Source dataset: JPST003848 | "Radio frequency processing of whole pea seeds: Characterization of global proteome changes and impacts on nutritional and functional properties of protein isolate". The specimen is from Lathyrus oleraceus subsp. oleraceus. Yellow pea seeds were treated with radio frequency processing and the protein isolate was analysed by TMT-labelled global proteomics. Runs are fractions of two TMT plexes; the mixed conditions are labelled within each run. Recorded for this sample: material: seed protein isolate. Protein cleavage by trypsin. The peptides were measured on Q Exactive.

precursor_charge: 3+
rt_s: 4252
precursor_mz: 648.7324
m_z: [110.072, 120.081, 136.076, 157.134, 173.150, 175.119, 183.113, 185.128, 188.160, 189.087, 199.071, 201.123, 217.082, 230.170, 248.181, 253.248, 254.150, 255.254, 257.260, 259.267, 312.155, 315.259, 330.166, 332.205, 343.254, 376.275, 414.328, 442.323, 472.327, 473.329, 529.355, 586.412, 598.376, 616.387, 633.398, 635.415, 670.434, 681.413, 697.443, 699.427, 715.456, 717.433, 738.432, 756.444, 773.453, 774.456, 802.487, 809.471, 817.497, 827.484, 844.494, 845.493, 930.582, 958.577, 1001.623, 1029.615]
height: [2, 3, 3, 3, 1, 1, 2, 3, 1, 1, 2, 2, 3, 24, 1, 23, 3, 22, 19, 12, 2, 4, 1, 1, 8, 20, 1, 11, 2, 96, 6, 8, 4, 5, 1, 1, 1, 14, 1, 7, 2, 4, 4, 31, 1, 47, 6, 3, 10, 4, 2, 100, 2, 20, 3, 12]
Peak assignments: [(157.134, "int AL-CO"), (183.113, "int LS-H2O"), (185.128, "int AL"), (189.087, "int ST"), (199.071, "int SE-H2O"), (201.123, "int LS"), (217.082, "int SE"), (230.170, "cleaved tag"), (312.155, "int LSE-H2O"), (315.259, "a1"), (330.166, "int LSE"), (343.254, "b1"), (376.275, "y1"), (414.328, "a2"), (442.323, "b2"), (473.329, "y2"), (529.355, "b3"), (586.412, "y3"), (598.376, "b4-H2O"), (616.387, "b4"), (697.443, "y4-H2O"), (699.427, "b5-H2O"), (715.456, "y4"), (717.433, "b5"), (756.444, "b6-H2O"), (774.456, "b6"), (802.487, "y5"), (817.497, "a7"), (827.484, "b7-H2O"), (845.493, "b7"), (930.582, "a8"), (958.577, "b8"), (1001.623, "a9"), (1029.615, "b9")]
Sequence: [TMT6plex]-IVSSTGALALSEIPK[TMT6plex]
Match confidence: 0.99
Elemental formula: C82[13C]8H156N18[15N]2O26 | Monoisotopic mass: 1943.1709 Da | Precursor mass error: +2.3 ppm | Bond coverage: 14 of 14 | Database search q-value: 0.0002 | Species: Pisum sativum | Order not shown by the fragments: none